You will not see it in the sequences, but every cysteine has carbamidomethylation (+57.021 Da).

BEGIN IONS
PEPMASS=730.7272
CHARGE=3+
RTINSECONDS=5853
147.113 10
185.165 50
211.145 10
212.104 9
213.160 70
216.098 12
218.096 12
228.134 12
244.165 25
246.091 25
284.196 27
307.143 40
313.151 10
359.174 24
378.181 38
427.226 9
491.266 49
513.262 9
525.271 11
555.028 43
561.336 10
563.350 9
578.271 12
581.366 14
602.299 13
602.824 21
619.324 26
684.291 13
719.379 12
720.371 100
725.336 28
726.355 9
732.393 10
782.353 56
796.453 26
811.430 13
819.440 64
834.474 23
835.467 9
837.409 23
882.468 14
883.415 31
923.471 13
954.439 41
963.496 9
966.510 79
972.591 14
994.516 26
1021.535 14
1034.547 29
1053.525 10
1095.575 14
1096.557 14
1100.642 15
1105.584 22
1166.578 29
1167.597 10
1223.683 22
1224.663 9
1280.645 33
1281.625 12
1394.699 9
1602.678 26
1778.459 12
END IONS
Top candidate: IVAPTVSQINAEFVTQLACK via the M+1 peak 85%
Mods: only the fixed ones
Theoretical neutral mass: 2188.1562 Da
Observed mass: 2189.160 Da (M+1 peak)
Residues the ladder does not order: I1-V2, P4-V6, S7-Q8, I9-N10, A11-E12
What each peak is: {"y1": 147.113, "y2": 307.143, "y3": 378.181, "y4": 491.266, "y5": 619.324, "y6": 720.371, "y7": 819.440, "y8": 966.510, "y10": 1166.578, "b2": 213.160, "b3": 284.196, "b6": 581.366, "b8": 796.453, "y5-NH3": 602.299, "b6-H2O": 563.350, "a2": 185.165, "SQ internal": 216.098, "IN internal": 228.134}

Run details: The sample originates from Homo sapiens. Recorded for this sample: strain: NB4; material: cells; medium: RPMI-1640; method: label-free nanoLC-MS/MS, Q Exactive, Top10 HCD. The sample was digested using trypsin. For these spectra the fragmentation method was HCD.